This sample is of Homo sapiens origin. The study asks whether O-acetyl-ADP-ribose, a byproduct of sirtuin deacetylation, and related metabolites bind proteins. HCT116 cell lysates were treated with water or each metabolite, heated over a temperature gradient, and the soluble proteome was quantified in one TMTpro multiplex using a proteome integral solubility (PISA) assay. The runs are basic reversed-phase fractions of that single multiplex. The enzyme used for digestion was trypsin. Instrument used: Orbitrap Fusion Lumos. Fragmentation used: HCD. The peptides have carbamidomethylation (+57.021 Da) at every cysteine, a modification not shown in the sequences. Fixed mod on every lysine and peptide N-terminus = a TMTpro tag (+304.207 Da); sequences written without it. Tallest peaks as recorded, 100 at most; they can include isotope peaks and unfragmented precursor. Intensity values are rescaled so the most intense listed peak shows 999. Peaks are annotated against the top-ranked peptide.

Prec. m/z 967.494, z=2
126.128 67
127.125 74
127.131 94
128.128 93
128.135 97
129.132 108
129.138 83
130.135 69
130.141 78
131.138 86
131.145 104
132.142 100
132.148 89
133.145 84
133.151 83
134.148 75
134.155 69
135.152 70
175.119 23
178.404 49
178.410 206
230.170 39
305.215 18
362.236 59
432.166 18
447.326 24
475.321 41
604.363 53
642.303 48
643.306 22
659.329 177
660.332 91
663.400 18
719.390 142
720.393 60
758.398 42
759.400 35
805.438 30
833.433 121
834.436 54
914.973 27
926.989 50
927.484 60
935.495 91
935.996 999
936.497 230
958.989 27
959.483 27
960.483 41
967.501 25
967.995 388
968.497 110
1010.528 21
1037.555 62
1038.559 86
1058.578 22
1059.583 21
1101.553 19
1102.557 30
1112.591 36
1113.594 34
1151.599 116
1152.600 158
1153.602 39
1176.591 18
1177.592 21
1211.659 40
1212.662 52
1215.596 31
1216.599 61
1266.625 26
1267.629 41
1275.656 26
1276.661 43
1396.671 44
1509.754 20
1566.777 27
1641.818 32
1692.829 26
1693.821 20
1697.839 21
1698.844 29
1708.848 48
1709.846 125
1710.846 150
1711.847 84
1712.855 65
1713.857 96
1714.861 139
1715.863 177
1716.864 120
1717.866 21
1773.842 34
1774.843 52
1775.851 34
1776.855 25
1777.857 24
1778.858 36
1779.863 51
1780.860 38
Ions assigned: 175.119 -> y1, 659.329 -> y5, 758.398 -> y6, 1101.553 -> y9, 1215.596 -> y10, 362.236 -> b1, 475.321 -> b2, 604.363 -> b3, 719.390 -> b4, 833.433 -> b5, 1176.591 -> b8, 1275.656 -> b9, 432.166 -> y3-NH3, 642.303 -> y5-NH3, 1037.555 -> y9-CH4SO, 1151.599 -> y10-CH4SO, 1266.625 -> y11-CH4SO, 1112.591 -> b8-CH4SO, 1211.659 -> b9-CH4SO, 447.326 -> a2, 805.438 -> a5, 935.495 -> precursor-CH4SO 2+, 958.989 -> precursor-NH3 2+, 305.215 -> cleaved tag, 126.128 -> reporter, 127.125 -> reporter, 127.131 -> reporter, 128.128 -> reporter, 128.135 -> reporter, 129.132 -> reporter, 129.138 -> reporter, 130.135 -> reporter, 130.141 -> reporter, 131.138 -> reporter, 131.145 -> reporter, 132.142 -> reporter, 132.148 -> reporter, 133.145 -> reporter, 133.151 -> reporter, 134.148 -> reporter, 134.155 -> reporter, 135.152 -> reporter, 643.306 -> y5-NH3 M+1, 660.332 -> y5 M+1, 720.393 -> b4 M+1, 759.400 -> y6 M+1, 834.436 -> b5 M+1, 959.483 -> precursor-NH3 2+ M+1, 1113.594 -> b8-CH4SO M+1, 1152.600 -> y10-CH4SO M+1, 1153.602 -> y10-CH4SO M+2, 1177.592 -> b8 M+1, 1212.662 -> b9-CH4SO M+1, 1267.629 -> y11-CH4SO M+1
Possible identities: {"GIEDNPM(ox)VVPLCNR": "near certain"}
Modifications: oxidation on M7
Theoretical neutral mass: 1932.9722 Da
Bond coverage: 8 of 13
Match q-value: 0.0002
Organism: Homo sapiens
Neutral mass: 1932.973 Da